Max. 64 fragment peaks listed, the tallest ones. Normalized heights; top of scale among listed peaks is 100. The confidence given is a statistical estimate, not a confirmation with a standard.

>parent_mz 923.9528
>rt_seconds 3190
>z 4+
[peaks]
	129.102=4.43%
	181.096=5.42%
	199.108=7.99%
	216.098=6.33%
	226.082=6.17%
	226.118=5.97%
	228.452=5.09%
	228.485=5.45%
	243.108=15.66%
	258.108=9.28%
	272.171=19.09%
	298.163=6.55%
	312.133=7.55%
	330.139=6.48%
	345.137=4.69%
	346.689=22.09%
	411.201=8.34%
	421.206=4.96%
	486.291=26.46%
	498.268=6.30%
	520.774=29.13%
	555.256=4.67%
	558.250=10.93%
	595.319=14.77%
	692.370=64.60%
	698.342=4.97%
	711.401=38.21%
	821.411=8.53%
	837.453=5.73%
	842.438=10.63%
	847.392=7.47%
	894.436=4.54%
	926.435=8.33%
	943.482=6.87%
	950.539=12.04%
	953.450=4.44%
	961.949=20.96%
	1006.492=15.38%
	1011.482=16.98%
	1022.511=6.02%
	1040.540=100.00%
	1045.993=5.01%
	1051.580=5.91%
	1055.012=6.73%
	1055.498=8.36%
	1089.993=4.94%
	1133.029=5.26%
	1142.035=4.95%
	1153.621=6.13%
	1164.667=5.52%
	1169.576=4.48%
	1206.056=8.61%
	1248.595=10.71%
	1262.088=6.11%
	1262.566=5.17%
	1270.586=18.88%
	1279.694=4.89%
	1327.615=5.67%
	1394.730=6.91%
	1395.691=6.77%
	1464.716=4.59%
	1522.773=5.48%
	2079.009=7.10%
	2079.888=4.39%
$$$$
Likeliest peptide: NQSVEPKKEEPEPETEAVSSSQEIPTMPQPIEK
Confidence: 0.99
Modifications: none; Chemical formula: C157H254N40O60S; Precursor error: +1.3 ppm; Explained intensity: 63%; Bond coverage: 17 of 32; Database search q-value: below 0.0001; Source protein: Zinc finger MYND domain-containing protein 11 (ZMYND11, Q15326); Residues: 401-433; Precursor neutral mass: 3691.782 Da; Stretches of unproven order: N1-Q2, V4-E5, P6-E9, P11-E12, P13-E16, I24-P25, P28-Q29, P30-K33
What each peak is:
| m/z | ion |
|---|---|
| 1040.540 | b9 |
| 711.401 | y6 |
| 520.774 | b9++ |
| 486.291 | y4 |
| 961.949 | b17++ |
| 1270.586 | b23++ |
| 1011.482 | b18++ |
| 243.108 | b2 |
| 558.250 | b5 |
| 842.438 | y7 |
| 258.108 | internal-QE |
| 1206.056 | b22++ |
| 411.201 | b4-H2O |
| 926.435 | b16++ |
| 199.108 | internal-PT |
| 312.133 | b3-H2O |
| 847.392 | b23+++ |
| 943.482 | y8 |
| 1395.691 | b12 |
| 1055.012 | b19++ |
| 330.139 | b3 |
| 216.098 | internal-QS |
| 226.082 | b2-NH3 |
| 1153.621 | y10 |
| 1262.088 | b23-NH3++ |
| 1022.511 | b9-H2O |
| 226.118 | internal-PQ |
| 181.096 | internal-PT-H2O |
| 1133.029 | b21-H2O++ |
| 1045.993 | b19-H2O++ |
| 698.342 | b12++ |
| 1142.035 | b21++ |
| 1089.993 | b20-NH3++ |
| 345.137 | internal-SQE |
| 555.256 | internal-PTMPQ |
| 1169.576 | b10 |
| 953.450 | b17-NH3++ |
| 129.102 | y1-H2O |

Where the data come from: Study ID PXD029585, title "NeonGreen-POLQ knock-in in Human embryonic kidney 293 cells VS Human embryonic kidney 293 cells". The sample was sourced from Homo sapiens. The peptides result from digestion with trypsin. Setup: Orbitrap Exploris 480, HCD.